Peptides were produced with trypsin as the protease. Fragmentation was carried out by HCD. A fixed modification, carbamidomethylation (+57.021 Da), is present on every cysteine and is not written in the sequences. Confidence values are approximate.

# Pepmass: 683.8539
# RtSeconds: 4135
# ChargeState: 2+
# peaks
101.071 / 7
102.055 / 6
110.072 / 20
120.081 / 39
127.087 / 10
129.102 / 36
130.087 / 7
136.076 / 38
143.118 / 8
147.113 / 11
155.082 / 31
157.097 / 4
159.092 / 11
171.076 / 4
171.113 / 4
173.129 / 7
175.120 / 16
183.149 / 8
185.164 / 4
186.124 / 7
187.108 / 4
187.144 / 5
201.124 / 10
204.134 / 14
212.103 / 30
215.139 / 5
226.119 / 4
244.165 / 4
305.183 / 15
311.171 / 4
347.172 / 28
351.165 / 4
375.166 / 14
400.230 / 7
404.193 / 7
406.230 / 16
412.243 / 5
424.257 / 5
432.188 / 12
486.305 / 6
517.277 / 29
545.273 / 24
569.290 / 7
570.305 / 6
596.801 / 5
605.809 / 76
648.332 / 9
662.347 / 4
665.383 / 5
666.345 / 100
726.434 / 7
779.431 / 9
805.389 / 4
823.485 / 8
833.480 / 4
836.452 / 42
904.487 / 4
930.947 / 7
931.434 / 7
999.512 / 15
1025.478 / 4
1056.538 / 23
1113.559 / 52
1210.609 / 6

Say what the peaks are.
127.09 PG-CO internal, 129.10 a1, 130.09 y1-NH3, 136.08 Y immonium, 143.12 GL-CO internal, 147.11 y1, 155.08 PG internal, 157.10 b1, 171.11 GL internal, 186.12 y2-H2O, 187.11 y2-NH3, 204.13 y2, 212.10 PGG internal, 305.18 y3, 311.17 b3, 375.17 PGGY internal, 406.23 y4, 432.19 PGGYG internal, 545.27 PGGYGL internal, 569.29 y5, 596.80 y12-H2O²⁺, 605.81 y12²⁺, 648.33 y6-H2O, 666.35 y6, 779.43 y7, 836.45 y8, 999.51 y9, 1056.54 y10, 1113.56 y11, 1210.61 y12

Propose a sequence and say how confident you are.
[+43.0058]-LPGGYGLPYTTGK
Match confidence: 0.99

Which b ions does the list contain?
b1 and b3.

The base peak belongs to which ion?
At m/z 666.345 the ion is y6, which denotes the last 6 residues (PYTTGK), charge 1+.

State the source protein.
Elastin (ELN, P15502), residues 213 to 225.

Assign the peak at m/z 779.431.
The signal at m/z 779.431 corresponds to y7, namely the last 7 residues (LPYTTGK), charge 1+.